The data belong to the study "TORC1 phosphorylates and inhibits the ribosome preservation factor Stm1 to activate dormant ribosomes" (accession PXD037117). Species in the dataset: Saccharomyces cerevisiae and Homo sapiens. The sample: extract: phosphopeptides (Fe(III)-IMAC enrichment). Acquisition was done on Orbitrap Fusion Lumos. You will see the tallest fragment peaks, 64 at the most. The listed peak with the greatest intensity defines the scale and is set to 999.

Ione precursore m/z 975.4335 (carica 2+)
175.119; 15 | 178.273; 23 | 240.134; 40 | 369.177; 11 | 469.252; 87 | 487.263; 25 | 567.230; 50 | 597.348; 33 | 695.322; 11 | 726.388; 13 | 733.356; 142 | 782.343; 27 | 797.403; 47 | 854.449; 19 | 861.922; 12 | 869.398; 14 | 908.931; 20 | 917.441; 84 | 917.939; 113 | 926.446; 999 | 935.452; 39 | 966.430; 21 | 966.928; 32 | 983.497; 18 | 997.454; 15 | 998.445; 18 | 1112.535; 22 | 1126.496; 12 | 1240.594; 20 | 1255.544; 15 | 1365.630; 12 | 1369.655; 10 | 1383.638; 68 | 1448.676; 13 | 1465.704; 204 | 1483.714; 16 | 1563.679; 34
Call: [Acetyl]-SEKPQQEEQEKPQS[Phospho]R (confidence 0.99)
Modified residues: acetylation on the N-terminus and phosphorylation on S14 | Formula: C76H125N24O34P | Matched intensity: 83%
Ions assigned: y1 175.119 | y4 567.230 | y5 695.322 | y12 1563.679 | y12++ 782.343 | b7 869.398 | b8 998.445 | b9 1126.496 | b10 1255.544 | b11 1383.638 | y4-H3PO4 469.252 | y5-H3PO4 597.348 | y6-H3PO4 726.388 | y7-H3PO4 854.449 | y8-H3PO4 983.497 | y9-H3PO4 1112.535 | y10-H3PO4 1240.594 | y12-H3PO4 1465.704 | y12-H3PO4++ 733.356 | y13-H3PO4++ 797.403 | y14-H3PO4++ 861.922 | b3-H2O 369.177 | b11-H2O 1365.630 | p-H3PO4++ 926.446 | p-H2O++ 966.430 | p-NH3++ 966.928